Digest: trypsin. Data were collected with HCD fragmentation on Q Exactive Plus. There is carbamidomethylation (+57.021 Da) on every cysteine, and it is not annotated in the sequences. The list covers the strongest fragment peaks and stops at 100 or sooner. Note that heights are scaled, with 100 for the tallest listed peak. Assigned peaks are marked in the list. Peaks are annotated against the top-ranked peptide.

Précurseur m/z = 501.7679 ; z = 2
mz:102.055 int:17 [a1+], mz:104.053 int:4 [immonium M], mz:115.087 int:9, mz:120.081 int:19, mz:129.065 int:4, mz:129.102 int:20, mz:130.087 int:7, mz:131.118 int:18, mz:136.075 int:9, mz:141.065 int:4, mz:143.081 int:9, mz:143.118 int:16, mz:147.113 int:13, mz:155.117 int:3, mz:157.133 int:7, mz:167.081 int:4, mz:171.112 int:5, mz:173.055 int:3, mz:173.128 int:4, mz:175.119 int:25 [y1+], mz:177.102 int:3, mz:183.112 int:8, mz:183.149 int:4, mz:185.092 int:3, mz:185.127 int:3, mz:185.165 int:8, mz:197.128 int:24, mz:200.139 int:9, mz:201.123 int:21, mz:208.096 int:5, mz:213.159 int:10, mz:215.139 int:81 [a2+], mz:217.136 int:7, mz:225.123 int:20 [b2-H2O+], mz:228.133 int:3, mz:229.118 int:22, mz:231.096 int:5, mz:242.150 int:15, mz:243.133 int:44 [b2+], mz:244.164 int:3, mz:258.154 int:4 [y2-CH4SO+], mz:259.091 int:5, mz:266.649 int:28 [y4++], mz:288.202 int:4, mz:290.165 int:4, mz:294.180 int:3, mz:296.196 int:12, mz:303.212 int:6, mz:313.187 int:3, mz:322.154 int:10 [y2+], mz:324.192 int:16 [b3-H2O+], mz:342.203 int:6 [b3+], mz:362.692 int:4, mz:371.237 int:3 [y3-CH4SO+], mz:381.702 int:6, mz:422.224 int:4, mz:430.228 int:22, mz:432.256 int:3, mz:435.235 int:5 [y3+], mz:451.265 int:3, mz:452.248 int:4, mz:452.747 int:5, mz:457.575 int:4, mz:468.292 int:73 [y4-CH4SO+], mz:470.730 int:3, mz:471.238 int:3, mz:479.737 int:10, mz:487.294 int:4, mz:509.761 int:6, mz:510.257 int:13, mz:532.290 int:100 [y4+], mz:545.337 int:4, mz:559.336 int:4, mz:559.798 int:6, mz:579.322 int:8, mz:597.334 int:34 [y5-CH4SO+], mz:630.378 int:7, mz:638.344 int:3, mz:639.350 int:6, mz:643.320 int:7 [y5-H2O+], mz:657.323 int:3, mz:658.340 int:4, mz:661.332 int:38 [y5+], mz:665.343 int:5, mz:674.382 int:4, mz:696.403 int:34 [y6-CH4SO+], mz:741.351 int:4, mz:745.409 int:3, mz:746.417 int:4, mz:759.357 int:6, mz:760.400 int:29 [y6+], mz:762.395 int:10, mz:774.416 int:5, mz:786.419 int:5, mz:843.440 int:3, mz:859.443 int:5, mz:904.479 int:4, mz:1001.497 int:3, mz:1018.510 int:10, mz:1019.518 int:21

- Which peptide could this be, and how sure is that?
  ELVEPIM[Oxidation]R (prob. 99%)

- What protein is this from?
  alpha,alpha-trehalose-phosphate synthase (UDP-forming) (AXG93_2852s1030, A0A176WKJ3), residues 678 to 685.

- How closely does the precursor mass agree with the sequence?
  The error is -0.3 ppm, given a calculated m/z of 501.7681.

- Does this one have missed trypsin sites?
  Zero missed sites.

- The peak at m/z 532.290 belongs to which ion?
  At m/z 532.290: y4+, corresponding to the last 4 residues (PIMR), charge 1+.